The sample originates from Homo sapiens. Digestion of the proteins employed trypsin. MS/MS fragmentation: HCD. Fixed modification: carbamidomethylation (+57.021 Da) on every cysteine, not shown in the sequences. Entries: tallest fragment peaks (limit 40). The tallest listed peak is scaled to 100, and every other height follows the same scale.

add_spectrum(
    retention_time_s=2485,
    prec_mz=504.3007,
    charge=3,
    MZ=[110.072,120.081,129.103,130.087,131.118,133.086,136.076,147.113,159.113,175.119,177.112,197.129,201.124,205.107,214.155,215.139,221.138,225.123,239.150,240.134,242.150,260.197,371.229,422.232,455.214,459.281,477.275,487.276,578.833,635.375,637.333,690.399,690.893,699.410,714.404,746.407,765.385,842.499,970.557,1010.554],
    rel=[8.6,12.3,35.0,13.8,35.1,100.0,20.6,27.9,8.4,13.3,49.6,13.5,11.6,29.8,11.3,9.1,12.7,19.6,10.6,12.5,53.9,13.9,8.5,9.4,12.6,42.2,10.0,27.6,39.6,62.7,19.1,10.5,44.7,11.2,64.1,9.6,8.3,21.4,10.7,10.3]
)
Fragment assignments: {"129.103": "y1-H2O", "130.087": "y1-NH3", "147.113": "y1", "201.124": "int(LS)", "214.155": "a2", "225.123": "b2-NH3", "242.150": "b2", "260.197": "y2", "455.214": "int(PEQ(deam)V)", "477.275": "y8-NH3++", "578.833": "y10++", "635.375": "y11++", "690.399": "y12-H2O++", "690.893": "y12-NH3++", "699.410": "y12++", "714.404": "y6", "842.499": "y7", "970.557": "y8"}
Candidates: {"LQLSVQKPEQ(deam)VIK": 0.99}
Molecular formula: C68H119N17O21
Calculated mass: 1509.8766 Da
Share of listed intensity explained: 50%
Organism: Homo sapiens
Neutral mass: 1509.880 Da
Order taken from the database: S4-V5, P8-V11